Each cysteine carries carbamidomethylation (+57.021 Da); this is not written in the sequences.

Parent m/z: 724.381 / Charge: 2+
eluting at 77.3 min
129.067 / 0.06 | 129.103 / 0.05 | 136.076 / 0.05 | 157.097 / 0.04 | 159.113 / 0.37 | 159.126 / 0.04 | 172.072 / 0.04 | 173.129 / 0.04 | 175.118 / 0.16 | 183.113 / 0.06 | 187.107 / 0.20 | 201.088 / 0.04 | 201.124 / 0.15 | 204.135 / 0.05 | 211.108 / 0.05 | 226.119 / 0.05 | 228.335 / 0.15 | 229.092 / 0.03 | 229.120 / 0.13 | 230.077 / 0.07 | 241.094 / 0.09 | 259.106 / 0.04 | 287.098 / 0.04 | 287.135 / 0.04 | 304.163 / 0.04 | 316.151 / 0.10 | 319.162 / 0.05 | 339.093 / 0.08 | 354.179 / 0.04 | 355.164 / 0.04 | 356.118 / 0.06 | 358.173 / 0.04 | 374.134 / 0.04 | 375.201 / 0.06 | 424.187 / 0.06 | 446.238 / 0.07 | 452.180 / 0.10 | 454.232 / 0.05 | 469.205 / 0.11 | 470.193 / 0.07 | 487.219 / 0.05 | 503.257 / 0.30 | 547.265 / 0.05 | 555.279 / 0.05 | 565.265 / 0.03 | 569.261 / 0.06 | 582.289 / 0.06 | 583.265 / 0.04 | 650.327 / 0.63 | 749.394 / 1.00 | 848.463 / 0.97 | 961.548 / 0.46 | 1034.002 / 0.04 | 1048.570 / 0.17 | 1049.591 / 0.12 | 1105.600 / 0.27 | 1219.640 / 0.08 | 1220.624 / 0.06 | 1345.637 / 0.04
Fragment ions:
175.118  y1 +R
304.163  y2 +E
375.201  y3 +A
446.238  y4 +A
503.257  y5 +G
650.327  y6 +F
749.394  y7 +V
848.463  y8 +V
961.548  y9 +L
1048.570  y10 +S
1105.600  y11 +G
1219.640  y12 +N
229.120  b2 +LD
487.219  b5 +NGS
287.135  y2-NH3
358.173  y3-NH3
211.108  b2-H2O
469.205  b5-H2O
470.193  b5-NH3
582.289  b6-H2O
583.265  b6-NH3
201.124  a2
129.067  int(GA)
172.072  int(NG)
201.088  int(AE)
230.077  int(DN)
241.094  int(NGS-H2O)
259.106  int(NGS)
287.098  int(DNG)
Top hit: LDNGSLVVFGAAER, high
PTMs: none; Molecular formula: C63H102N18O21; Bond coverage: 12 of 13; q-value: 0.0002; Measured neutral mass: 1446.747 Da

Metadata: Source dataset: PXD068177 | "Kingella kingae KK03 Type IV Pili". Material from Kingella kingae PYKK081 was analysed. Proteomic identification of proteins in purified type IV pili from wild-type Kingella kingae strain KK03, used to find the minor pilins that make up the pilus. A single pilus preparation was analysed; the rest of the study used genetics, adherence, motility and transformation assays. For digestion, trypsin was used. Instrument for these spectra: Orbitrap Exploris 480.